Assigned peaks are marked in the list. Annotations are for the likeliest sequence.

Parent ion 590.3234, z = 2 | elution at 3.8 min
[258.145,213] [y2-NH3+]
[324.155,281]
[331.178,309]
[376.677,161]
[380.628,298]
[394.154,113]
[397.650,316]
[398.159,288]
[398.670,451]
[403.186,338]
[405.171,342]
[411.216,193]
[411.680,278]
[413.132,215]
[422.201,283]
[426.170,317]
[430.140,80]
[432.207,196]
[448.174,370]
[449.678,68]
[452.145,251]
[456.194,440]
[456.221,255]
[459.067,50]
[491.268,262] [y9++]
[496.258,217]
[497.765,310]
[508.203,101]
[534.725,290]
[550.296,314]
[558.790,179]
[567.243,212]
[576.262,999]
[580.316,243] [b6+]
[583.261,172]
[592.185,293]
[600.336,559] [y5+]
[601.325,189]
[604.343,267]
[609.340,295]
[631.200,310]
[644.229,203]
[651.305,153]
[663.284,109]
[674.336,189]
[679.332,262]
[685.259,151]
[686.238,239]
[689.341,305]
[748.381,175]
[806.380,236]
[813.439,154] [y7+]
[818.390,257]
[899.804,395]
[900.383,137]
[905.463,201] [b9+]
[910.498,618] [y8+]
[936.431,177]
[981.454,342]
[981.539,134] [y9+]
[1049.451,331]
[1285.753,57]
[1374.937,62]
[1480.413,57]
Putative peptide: TPAPVNPEVQK, 0.90
PTMs: none; Chemical formula: C52H86N14O17; Calculated monoisotopic mass: 1178.6295 Da; Precursor error: +2.3 ppm; Share of listed intensity explained: 15%; Bond coverage: 5 of 10; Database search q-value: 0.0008; Protein: Conserved carboxylase region (Cthe_0701, A3DDA7); Precursor neutral mass: 1178.632 Da

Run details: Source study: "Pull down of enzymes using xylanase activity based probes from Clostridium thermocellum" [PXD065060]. Organism(s): Acetivibrio thermocellus DSM 2360. Sample details: strain: DSM 2360; material: secretome; medium: MTC medium with cellobiose. The proteins underwent trypsin digestion. The instrument was timsTOF HT.